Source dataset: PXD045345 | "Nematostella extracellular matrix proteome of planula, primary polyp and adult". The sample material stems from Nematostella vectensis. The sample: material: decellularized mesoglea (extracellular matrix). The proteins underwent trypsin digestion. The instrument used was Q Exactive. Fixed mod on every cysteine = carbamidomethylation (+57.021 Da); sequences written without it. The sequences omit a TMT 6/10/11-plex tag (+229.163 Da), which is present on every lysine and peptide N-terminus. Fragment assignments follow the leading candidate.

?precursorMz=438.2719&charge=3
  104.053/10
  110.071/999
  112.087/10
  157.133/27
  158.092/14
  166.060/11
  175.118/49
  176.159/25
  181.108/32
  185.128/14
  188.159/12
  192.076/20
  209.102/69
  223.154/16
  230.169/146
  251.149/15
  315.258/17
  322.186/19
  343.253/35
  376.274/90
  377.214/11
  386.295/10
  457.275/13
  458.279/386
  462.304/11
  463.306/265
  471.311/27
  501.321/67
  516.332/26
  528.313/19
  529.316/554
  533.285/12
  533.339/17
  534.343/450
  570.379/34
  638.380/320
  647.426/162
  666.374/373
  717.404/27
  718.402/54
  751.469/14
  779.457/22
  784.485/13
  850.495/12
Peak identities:
* 376.274 = y1
* 463.306 = y2
* 534.343 = y3
* 647.426 = y4
* 784.485 = y5
* 343.253 = b1
* 458.279 = b2
* 529.316 = b3
* 666.374 = b4
* 779.457 = b5
* 850.495 = b6
* 223.154 = y2-18(2+)
* 516.332 = y3-18
* 315.258 = a1
* 501.321 = a3
* 638.380 = a4
* 157.133 = int LA-28
* 181.108 = int AH-28
* 185.128 = int LA
* 209.102 = int AH
* 251.149 = int HL
* 322.186 = int AHL
* 110.071 = H immonium
* 230.169 = tag ion
Ranked matches:
1. LDAHLASK [secure]
Modifications: only the fixed ones; Matched intensity: 91%; Order not shown by the fragments: none